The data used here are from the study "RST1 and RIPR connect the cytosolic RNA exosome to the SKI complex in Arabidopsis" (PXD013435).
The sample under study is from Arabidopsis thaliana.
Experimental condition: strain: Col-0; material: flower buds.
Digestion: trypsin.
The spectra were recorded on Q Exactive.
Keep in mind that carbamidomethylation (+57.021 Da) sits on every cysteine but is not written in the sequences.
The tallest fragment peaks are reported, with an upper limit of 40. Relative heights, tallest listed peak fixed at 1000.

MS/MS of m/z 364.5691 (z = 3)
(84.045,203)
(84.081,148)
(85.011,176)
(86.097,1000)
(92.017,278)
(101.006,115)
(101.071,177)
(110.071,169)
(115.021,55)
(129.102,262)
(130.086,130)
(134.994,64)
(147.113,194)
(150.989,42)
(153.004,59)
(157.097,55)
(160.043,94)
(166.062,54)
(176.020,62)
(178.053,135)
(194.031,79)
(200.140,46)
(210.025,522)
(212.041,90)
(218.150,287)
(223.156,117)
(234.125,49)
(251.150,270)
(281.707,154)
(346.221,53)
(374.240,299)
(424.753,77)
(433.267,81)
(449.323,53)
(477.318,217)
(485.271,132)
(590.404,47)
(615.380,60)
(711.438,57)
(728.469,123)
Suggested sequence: LLHILQGVAK - secure, 99%
Modified residues: none
Molecular formula: C51H90N14O12
Calculated mass: 1090.6863 Da
Cleavages seen: 7 of 9
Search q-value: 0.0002
Neutral mass: 1090.685 Da
Ion assignments: 147.11 is y1, 218.15 is y2, 374.24 is y4, 615.38 is y6, 728.47 is y7, 433.27 is y8^2, 477.32 is b4, 590.40 is b5, 129.10 is y1-H2O, 130.09 is y1-NH3, 200.14 is y2-H2O, 485.27 is y5-NH3, 711.44 is y7-NH3, 424.75 is y8-NH3^2, 346.22 is b3-H2O, 449.32 is a4, 157.10 is internal-GV, 223.16 is internal-LH-CO, 251.15 is internal-LH, 84.05 is Imm-Q-NH3, 84.08 is Imm-K-NH3, 86.10 is Imm-L/I, 101.07 is Imm-Q, 110.07 is Imm-H